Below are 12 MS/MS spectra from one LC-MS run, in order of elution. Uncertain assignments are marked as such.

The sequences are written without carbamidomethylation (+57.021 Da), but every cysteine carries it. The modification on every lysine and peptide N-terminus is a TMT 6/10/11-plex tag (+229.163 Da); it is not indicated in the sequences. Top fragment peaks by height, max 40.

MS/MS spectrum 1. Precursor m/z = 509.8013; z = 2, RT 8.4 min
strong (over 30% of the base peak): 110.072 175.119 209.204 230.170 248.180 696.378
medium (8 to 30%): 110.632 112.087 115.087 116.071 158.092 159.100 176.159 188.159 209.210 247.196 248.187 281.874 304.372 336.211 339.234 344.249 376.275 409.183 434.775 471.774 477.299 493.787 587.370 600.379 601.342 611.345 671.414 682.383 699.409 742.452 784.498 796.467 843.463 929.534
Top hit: no reliable match
Measured neutral mass: 1017.588 Da

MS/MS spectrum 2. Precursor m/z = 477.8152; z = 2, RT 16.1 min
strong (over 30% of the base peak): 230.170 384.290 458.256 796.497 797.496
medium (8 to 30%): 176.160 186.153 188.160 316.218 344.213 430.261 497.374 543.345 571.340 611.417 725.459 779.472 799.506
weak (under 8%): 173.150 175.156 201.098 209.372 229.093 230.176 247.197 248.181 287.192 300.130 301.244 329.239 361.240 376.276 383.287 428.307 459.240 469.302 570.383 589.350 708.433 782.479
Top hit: no confident match
Measured neutral mass: 953.616 Da

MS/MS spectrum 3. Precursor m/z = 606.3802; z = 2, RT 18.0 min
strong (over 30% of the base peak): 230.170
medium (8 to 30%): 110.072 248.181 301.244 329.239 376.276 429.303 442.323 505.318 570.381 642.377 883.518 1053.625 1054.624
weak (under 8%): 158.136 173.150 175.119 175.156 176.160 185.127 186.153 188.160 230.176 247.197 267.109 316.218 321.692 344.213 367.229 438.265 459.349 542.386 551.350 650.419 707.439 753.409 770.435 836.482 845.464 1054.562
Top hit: LVAGHEK (35%) or VIHAGEK (20%) or anything else (45%)
More than one peptide fits the precursor and some of the fragments.
Measured neutral mass: 1210.746 Da
Peak annotations (first sequence): 110.072 [imm(H)], 230.170 [tag ion], 376.276 [y1], 442.323 [b2], 505.318 [y2], 542.386 [a4], 570.381 [b4], 642.377 [y3], 707.439 [b5], 753.409 [y5-NH3], 770.435 [y5], 836.482 [b6]

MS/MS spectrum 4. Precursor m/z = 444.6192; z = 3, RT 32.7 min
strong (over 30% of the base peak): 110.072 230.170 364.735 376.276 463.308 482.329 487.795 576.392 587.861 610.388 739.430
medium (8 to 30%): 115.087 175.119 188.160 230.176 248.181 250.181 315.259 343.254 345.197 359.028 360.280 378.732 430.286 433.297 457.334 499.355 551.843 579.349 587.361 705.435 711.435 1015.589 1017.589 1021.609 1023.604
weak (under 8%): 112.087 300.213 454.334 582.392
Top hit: LRQELSK (60%) or IRQELSK (40%)
Mass alone cannot separate the I and L versions.
Measured neutral mass: 1330.836 Da
Peak annotations (first sequence): 112.087 [imm(R-NH3)], 230.170 [tag ion], 250.181 [b2++], 315.259 [a1], 343.254 [b1], 376.276 [y1], 378.732 [b4++], 463.308 [y2], 482.329 [b2-NH3], 499.355 [b2], 576.392 [y3], 610.388 [b3-NH3], 705.435 [y4], 739.430 [b4-NH3]

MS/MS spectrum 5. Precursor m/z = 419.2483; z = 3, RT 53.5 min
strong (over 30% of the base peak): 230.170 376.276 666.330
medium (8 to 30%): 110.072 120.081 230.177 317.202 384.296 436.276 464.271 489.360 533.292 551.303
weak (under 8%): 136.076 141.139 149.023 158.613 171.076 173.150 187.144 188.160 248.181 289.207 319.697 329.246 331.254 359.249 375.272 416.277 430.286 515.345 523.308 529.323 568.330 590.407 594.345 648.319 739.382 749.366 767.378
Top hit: SFSDTLK (99%)
Measured neutral mass: 1254.723 Da
Peak annotations: 120.081 [imm(F)], 230.170 [tag ion], 289.207 [a1], 317.202 [b1], 359.249 [y1-NH3], 376.276 [y1], 436.276 [a2], 464.271 [b2], 489.360 [y2], 523.308 [a3], 533.292 [b3-H2O], 551.303 [b3], 590.407 [y3], 648.319 [b4-H2O], 666.330 [b4], 739.382 [a5], 749.366 [b5-H2O], 767.378 [b5]

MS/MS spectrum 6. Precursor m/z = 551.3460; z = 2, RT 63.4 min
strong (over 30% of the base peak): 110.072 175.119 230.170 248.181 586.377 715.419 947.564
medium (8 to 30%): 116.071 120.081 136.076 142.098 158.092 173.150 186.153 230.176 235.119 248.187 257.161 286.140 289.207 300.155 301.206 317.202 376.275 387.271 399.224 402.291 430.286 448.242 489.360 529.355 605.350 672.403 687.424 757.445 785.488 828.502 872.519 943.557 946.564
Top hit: SIVGEIVR (99%)
Measured neutral mass: 1100.677 Da
Peak annotations: 158.092 [y1-NH3], 175.119 [y1], 230.170 [tag ion], 257.161 [y2-NH3], 286.140 [VGE internal], 289.207 [a1], 300.155 [GEI internal], 317.202 [b1], 387.271 [y3], 399.224 [IVGE internal], 402.291 [a2], 430.286 [b2], 529.355 [b3], 586.377 [b4], 672.403 [y6], 687.424 [a5], 715.419 [b5], 785.488 [y7], 828.502 [b6]

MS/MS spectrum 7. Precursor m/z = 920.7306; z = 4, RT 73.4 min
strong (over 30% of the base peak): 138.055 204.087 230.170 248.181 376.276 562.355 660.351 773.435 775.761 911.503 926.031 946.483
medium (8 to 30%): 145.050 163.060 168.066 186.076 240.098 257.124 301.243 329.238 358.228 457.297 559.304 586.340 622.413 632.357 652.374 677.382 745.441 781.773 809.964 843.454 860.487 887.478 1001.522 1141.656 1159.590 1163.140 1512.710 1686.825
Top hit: NTNTINNGTQQQAQSMTTTIKPGDDWK (99%)
Measured neutral mass: 3678.893 Da
Peak annotations: 230.170 [tag ion], 376.276 [y1], 559.304 [b3], 562.355 [y2], 632.357 [a4], 652.374 [y7++], 660.351 [b4], 677.382 [y3], 745.441 [a5], 773.435 [b5], 809.964 [y10++], 860.487 [y11++], 887.478 [b6], 946.483 [y6], 1001.522 [b7], 1159.590 [b9]

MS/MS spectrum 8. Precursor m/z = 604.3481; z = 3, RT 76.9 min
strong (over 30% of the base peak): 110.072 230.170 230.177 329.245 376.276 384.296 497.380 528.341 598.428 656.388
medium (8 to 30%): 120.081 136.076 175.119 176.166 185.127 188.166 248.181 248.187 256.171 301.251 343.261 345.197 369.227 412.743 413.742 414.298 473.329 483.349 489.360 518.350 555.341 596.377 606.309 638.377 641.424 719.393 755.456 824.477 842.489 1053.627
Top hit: no confident match
Measured neutral mass: 1810.022 Da

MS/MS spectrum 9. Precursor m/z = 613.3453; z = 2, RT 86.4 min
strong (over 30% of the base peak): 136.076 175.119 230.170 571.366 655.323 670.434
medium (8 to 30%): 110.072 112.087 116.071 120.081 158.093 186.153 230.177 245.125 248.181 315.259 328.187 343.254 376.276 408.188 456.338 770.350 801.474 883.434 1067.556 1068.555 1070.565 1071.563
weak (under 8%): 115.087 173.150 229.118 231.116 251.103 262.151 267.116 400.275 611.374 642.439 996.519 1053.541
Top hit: ILDVMYSR (99%)
Measured neutral mass: 1224.676 Da
Peak annotations: 112.087 [imm(R-NH3)], 136.076 [imm(Y)], 158.093 [y1-NH3], 175.119 [y1], 229.118 [LD internal], 230.170 [tag ion], 231.116 [VM internal], 245.125 [y2-NH3], 251.103 [YS internal], 262.151 [y2], 315.259 [a1], 328.187 [LDV internal], 343.254 [b1], 408.188 [y3-NH3], 456.338 [b2], 571.366 [b3], 642.439 [a4], 655.323 [y5], 670.434 [b4], 770.350 [y6], 801.474 [b5], 883.434 [y7]

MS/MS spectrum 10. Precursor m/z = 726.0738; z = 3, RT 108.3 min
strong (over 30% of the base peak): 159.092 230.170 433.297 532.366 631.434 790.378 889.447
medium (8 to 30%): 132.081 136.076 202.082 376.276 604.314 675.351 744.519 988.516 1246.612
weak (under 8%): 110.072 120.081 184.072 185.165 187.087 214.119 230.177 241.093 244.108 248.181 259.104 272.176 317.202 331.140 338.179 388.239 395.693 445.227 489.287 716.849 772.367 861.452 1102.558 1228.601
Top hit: SATDADVVNSGWLVVGK (99%)
Measured neutral mass: 2175.200 Da
Peak annotations: 159.092 [imm(W)], 184.072 [NS-H2O internal], 202.082 [NS internal], 214.119 [VN internal], 230.170 [tag ion], 241.093 [NSG-H2O internal], 244.108 [GW internal], 259.104 [NSG internal], 317.202 [b1], 331.140 [SGW internal], 376.276 [y1], 388.239 [b2], 433.297 [y2], 489.287 [b3], 532.366 [y3], 604.314 [b4], 631.434 [y4], 675.351 [b5], 744.519 [y5], 772.367 [b6-H2O], 790.378 [b6], 861.452 [a7], 889.447 [b7], 988.516 [b8], 1102.558 [b9], 1228.601 [b11-H2O], 1246.612 [b11]

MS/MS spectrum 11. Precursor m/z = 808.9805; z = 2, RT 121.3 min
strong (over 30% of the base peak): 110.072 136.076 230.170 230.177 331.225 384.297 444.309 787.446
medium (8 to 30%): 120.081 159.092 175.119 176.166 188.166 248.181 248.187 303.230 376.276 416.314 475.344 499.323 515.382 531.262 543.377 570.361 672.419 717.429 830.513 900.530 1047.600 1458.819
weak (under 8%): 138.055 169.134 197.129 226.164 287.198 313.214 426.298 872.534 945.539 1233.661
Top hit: no peptide assigned
Measured neutral mass: 1615.946 Da

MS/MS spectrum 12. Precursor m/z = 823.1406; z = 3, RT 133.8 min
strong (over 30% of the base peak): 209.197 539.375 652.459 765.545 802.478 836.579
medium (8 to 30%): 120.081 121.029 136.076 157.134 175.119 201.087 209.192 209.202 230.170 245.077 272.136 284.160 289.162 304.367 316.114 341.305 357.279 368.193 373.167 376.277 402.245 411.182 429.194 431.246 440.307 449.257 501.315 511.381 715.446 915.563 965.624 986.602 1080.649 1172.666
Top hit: unknown
Measured neutral mass: 2466.400 Da

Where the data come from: Origin (species): Homo sapiens. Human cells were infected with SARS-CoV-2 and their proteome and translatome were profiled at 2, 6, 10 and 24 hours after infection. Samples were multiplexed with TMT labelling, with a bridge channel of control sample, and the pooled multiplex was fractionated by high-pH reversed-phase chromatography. Methanol/chloroform precipitation, urea lysis, LysC/trypsin digestion, C18 SepPak desalting, TMT labelling, pooling, high-pH reversed-phase fractionation (8 fractions); Q Exactive HF. Recorded for this sample: run type: fraction series; material: cells; fraction: 5. The protease here was trypsin. The measurements used Q Exactive HF as the mass spectrometer and HCD for fragmentation.